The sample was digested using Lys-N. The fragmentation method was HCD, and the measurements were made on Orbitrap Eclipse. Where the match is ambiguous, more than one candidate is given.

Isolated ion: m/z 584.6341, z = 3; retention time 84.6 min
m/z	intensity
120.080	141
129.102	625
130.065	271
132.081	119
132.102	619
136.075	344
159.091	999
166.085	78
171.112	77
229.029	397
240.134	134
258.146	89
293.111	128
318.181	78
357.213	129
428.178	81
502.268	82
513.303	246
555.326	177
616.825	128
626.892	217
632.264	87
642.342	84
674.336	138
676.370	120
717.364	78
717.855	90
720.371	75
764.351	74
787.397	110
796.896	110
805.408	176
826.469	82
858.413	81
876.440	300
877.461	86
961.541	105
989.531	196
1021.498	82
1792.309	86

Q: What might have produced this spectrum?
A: KEVGVYEALKDDSWL
Conf.: secure

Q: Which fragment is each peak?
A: y1 (132.10) | Y immonium (136.08) | W immonium (159.09) | b2-18 (240.13) | b2 (258.15) | internal-YE (293.11) | y2 (318.18) | b3 (357.21) | b5 (513.30) | b11^2 (616.83) | b12^2 (674.34) | b6 (676.37) | b13^2 (717.86) | b7-18 (787.40) | b7 (805.41) | b8 (876.44) | b9 (989.53)

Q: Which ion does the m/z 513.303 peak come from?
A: m/z 513.303, ion b5, the first 5 residues (KEVGV), charge 1+.